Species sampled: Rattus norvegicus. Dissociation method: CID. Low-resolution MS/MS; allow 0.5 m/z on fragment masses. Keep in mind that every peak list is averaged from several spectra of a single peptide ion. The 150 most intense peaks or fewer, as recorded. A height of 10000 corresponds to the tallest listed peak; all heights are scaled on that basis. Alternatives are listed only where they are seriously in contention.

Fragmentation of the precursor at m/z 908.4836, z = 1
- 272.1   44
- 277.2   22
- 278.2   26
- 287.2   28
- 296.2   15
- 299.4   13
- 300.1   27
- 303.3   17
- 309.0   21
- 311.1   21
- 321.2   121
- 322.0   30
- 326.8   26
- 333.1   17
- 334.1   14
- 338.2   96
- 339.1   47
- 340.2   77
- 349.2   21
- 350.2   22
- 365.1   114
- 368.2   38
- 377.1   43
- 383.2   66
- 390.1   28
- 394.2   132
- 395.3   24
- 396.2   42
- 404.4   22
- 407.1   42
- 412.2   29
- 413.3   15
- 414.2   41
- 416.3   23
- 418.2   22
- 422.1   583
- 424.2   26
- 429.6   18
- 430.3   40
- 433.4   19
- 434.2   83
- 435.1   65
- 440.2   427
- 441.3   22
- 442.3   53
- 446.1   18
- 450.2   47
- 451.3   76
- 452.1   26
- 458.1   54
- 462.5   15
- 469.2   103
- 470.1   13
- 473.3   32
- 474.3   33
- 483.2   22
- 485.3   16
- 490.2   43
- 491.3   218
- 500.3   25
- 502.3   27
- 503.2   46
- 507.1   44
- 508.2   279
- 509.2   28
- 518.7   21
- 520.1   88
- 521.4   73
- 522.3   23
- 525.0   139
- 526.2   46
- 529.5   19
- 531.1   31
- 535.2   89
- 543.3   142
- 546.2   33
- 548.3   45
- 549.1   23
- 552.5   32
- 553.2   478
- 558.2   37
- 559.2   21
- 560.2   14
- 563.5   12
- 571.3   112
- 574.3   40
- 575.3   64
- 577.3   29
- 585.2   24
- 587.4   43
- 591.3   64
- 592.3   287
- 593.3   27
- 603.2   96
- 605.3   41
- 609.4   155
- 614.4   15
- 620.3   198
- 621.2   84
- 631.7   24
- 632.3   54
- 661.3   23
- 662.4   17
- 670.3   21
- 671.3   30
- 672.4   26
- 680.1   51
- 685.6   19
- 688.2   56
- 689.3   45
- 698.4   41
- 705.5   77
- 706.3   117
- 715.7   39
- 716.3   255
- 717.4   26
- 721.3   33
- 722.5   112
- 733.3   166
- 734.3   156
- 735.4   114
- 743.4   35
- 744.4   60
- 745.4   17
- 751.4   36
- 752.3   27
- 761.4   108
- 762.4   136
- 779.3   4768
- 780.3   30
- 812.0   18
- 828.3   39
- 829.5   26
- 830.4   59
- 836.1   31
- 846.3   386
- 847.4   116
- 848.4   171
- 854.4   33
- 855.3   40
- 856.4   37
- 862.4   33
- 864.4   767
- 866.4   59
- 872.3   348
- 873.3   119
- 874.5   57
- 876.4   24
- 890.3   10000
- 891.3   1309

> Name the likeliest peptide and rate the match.
EGITGLYR [0.99]

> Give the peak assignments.
890.3 precursor-H2O
779.3 y7
553.2 b6-H2O
440.2 b5-H2O
508.2 y4
716.3 b7-H2O
780.3 y7 isotope
509.2 y4 isotope
717.4 b7-H2O isotope
441.3 b5-H2O isotope

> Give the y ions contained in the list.
y4 and y7.